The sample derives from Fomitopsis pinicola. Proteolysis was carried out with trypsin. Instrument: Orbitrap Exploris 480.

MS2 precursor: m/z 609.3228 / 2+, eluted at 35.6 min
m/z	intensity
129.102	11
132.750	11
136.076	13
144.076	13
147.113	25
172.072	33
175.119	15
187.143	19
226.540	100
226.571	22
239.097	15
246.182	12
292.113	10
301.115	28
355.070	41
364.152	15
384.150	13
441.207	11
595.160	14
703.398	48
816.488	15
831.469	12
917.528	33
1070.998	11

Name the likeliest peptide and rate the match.
NGETIDQTLVK
Assignment confidence: firm
Alternatives: none in contention

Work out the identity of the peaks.
- y6, 703.398
- y8, 917.528
- b2, 172.072
- b3, 301.115
- y1, 147.113
- y7, 816.488
- b4-H2O, 384.150
- a2, 144.076
- y2, 246.182
- y1-H2O, 129.102

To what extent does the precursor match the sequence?
Using the theoretical m/z of 609.3222, one obtains an error of +0.9 ppm.